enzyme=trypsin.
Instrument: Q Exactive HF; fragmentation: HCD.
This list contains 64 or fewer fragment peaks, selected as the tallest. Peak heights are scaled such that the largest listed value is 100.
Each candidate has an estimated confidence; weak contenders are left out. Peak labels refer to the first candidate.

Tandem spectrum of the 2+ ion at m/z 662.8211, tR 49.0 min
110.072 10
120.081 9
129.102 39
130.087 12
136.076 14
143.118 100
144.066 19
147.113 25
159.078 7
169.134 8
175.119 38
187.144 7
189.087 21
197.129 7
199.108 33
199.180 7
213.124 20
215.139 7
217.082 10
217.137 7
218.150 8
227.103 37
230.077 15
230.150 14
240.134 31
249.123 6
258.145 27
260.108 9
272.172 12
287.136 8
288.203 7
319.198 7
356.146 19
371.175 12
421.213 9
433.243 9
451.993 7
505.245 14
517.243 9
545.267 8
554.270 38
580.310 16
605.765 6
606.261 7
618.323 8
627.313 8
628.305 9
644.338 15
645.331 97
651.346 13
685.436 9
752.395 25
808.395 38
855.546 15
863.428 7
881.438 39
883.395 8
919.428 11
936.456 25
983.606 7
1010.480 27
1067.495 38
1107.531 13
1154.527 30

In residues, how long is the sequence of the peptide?
11 amino acid residues.

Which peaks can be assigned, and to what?
136.076: Imm-Y
143.118: a1
159.078: internal TG
175.119: y1
189.087: internal ST
230.150: a2
240.134: b2-H2O
258.145: b2
260.108: internal MQ
371.175: b3-H2O
517.243: b4
628.305: y6-NH3
645.331: y6
808.395: y7
919.428: y8-NH3
936.456: y8
1067.495: y9
1154.527: y10

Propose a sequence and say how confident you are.
#1 [Carbamidomethyl]-LSMQYPQSTGR (prob. 85%)

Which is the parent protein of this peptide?
1-Cys peroxiredoxin (GEV33_013510, A0A8J6H714), residues 142 to 152.

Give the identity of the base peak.
m/z 143.118 is labelled a1, which refers to the first residue (L), charge 1+, minus CO.

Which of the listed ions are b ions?
b2 and b4.